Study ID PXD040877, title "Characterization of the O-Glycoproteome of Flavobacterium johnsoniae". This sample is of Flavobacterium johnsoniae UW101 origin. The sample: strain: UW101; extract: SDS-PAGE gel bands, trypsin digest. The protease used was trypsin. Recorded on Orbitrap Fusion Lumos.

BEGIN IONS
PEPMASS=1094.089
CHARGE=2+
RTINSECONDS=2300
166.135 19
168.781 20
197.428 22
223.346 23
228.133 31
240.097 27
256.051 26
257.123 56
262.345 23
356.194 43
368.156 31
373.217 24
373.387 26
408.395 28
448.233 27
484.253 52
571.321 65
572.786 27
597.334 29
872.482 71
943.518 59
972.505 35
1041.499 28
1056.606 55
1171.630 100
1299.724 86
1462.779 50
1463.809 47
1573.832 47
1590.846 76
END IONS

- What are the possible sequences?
  - VQQQIQYKDIASLTPIEGR, probability 99%

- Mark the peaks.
    228.133 b2+
  257.123 internal-QQ
  356.194 b3+
  484.253 b4+
  571.321 y5+
  597.334 b5+
  872.482 y8+
  943.518 y9+
  1056.606 y10+
  1171.630 y11+
  1299.724 y12+
  1462.779 y13+
  1573.832 y14-NH3+
  1590.846 y14+

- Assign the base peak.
  Ion: y11+. m/z: 1171.630. Corresponds to the last 11 residues (DIASLTPIEGR), charge 1+.

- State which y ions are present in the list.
  y5, y8, y9, y10, y11, y12, y13 and y14.